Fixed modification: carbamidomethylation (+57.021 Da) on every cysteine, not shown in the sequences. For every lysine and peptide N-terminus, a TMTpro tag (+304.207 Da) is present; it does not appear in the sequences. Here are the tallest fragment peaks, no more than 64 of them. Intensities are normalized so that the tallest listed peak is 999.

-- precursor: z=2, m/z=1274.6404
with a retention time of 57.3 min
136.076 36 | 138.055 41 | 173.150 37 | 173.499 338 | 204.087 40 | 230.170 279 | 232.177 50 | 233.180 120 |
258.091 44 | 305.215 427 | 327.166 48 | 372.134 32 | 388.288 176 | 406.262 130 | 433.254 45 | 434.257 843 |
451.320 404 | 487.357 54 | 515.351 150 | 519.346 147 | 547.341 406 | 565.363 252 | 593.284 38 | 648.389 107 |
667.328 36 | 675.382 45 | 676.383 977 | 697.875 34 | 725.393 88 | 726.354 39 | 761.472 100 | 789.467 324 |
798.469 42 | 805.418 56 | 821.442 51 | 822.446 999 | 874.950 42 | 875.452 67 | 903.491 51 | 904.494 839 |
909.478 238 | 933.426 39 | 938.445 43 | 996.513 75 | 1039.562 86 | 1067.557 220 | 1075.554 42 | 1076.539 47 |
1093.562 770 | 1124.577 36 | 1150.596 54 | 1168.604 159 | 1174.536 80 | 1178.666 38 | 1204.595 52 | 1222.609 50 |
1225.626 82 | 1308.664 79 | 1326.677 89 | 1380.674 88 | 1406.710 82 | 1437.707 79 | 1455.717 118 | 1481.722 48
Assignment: EIEIDYTGTEPSSPCNK
Probability: 99%
PTMs: only the fixed ones | Intensity explained: 80% | Bonds covered: 16 of 16 | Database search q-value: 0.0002 | Protein's organism: Rattus norvegicus | Residues the ladder does not order: none
Annotation: 136.08 imm. Y; 258.09 int(PC); 305.22 intact tag; 372.13 int(PCN); 406.26 a1; 434.26 b1; 451.32 y1; 519.35 a2; 547.34 b2; 565.36 y2; 648.39 a3; 676.38 b3; 725.39 y3; 761.47 a4; 789.47 b4; 805.42 y4-NH3; 822.45 y4; 904.49 b5; 909.48 y5; 996.51 y6; 1039.56 a6; 1067.56 b6; 1075.55 y7-H2O; 1076.54 y7-NH3; 1093.56 y7; 1150.60 b7-H2O; 1168.60 b7; 1204.60 y8-H2O; 1222.61 y8; 1225.63 b8; 1308.66 b9-H2O; 1326.68 b9; 1380.67 y10; 1437.71 b10-H2O; 1455.72 b10; 1481.72 y11

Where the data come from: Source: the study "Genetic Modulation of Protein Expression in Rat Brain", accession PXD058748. The origin of the sample is Rattus norvegicus. Conditions of this sample: material: whole brain. Protease for the digest: trypsin. Recorded with HCD fragmentation (instrument: Orbitrap Fusion).